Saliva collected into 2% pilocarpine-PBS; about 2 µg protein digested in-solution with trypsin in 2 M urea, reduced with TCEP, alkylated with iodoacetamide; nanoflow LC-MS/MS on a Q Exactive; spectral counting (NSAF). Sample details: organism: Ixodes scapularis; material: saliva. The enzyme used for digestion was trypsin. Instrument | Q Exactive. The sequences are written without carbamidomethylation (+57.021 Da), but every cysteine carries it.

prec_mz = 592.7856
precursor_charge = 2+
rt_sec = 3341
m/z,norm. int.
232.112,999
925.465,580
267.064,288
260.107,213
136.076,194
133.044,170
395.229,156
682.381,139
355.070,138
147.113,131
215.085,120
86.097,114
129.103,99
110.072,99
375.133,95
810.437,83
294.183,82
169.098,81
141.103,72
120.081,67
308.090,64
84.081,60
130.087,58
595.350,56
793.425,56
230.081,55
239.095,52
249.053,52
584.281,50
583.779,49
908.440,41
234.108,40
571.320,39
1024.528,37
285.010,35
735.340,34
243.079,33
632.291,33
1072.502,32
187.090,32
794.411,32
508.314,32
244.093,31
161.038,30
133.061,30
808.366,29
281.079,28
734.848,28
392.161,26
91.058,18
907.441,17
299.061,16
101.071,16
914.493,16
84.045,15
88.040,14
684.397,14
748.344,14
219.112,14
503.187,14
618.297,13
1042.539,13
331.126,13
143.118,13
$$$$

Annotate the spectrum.
y1 (147.113), y2 (294.183), y3 (395.229), y4 (508.314), y5 (595.350), y6 (682.381), y7 (810.437), y8 (925.465), y9 (1024.528), b2 (260.107), b3 (375.133), b4 (503.187), y1-H2O (129.103), y1-NH3 (130.087), y8-NH3 (908.440), a1 (133.044), a2 (232.112), precursor-H2O++ (583.779), internal-DQ (244.093), internal-DQS (331.126), Q-NH3 immonium (84.045), K-NH3 immonium (84.081), L/I immonium (86.097), D immonium (88.040), Q immonium (101.071), F immonium (120.081), precursor-H2O++ isotope (584.281)

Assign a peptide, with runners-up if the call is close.
CVDQSSITFK - 0.99

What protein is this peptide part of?
Hemelipoglycoprotein, putative (IscW_ISCW021709, B7Q406, Ixodes scapularis), residues 1193 to 1202 (other genes whose proteins hold it: 3).

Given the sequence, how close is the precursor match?
A theoretical m/z of 592.7844 puts the error at +2.0 ppm.

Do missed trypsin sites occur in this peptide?
Missed sites: 0.

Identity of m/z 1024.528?
It is y9 at m/z 1024.528: the last 9 residues (VDQSSITFK), charge 1+.